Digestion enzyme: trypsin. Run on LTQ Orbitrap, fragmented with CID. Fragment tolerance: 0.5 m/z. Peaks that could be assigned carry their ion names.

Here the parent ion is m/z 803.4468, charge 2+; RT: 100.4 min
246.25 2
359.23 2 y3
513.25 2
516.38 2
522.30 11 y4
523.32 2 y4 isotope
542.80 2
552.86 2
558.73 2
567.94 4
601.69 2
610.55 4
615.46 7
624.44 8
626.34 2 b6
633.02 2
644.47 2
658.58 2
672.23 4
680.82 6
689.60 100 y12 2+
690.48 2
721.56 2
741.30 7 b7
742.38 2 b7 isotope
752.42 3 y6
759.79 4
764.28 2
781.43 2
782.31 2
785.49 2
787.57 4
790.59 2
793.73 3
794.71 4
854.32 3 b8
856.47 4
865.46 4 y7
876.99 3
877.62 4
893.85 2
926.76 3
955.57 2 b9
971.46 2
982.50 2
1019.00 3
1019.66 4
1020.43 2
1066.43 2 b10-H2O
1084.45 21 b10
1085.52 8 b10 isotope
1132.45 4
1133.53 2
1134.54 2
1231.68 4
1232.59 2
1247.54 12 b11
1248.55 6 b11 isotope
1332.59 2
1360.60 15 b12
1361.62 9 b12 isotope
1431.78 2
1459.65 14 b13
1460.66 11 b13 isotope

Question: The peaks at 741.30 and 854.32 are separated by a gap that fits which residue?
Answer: The step is 113.02; leucine or isoleucine (L/I) has residue mass 113.08 and matches it.

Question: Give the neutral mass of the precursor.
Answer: 1604.879 Da [(m/z − 1.00728) × 2].

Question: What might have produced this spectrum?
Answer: LDLAGRDLTEYLVK
P(correct): 0.99
Alternatives: -

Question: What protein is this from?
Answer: Actin (KIW84_015779, A0A9D5BRJ8, Pisum sativum), residues 180 to 193.

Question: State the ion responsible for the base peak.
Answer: That's y12 2+ at m/z 689.60, in other words the last 12 residues (LAGRDLTEYLVK), charge 2+.

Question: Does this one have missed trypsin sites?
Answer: n = 1; after R6.

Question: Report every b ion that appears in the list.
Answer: b6, b7, b8, b9, b10, b11, b12 and b13.